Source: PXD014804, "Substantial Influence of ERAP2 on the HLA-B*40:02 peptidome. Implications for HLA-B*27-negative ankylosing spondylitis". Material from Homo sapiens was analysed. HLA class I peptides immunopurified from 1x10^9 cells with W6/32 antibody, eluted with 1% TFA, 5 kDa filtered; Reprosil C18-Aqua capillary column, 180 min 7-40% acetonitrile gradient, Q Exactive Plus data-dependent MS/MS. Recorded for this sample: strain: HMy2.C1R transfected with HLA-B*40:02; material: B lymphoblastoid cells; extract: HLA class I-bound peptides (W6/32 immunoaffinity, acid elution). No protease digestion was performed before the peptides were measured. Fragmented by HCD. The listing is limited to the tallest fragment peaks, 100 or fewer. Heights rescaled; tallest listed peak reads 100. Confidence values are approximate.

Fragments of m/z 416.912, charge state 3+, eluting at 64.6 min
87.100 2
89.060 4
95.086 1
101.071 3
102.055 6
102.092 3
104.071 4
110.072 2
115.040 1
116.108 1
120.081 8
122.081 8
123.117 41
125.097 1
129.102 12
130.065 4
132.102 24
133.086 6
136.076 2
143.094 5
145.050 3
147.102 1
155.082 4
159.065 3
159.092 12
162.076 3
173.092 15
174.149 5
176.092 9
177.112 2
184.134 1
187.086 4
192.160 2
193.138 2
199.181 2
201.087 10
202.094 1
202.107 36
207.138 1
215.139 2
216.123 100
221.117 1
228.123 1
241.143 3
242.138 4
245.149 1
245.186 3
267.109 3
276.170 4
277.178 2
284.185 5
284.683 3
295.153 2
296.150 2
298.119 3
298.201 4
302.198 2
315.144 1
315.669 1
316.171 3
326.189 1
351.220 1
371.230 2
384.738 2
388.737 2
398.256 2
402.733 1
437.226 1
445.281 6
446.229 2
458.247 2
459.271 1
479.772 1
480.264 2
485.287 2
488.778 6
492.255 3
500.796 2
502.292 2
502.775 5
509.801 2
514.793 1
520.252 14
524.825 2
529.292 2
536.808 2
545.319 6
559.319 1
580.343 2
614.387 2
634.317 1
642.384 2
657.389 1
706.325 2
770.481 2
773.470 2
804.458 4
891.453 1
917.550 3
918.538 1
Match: AEFKASKEILL (confidence 0.99)
Modifications: none; Protein match: Abnormal spindle-like microcephaly-associated protein (ASPM, Q8IZT6); Residues: 917-927; Organism: Homo sapiens; Neutral mass: 1247.714 Da
Fragment matches:
y(1) 132.102
y(2) 245.186
y(7) 773.470
y(9)^2 524.825
b(2) 201.087
b(6) 634.317
b(8) 891.453
b(8)^2 446.229
b(9)^2 502.775
b(10)^2 559.319
y(10)-18^2 580.343
b(4)-18 458.247
b(8)-18^2 437.226
a(2) 173.092
imm. E 102.055
imm. F 120.081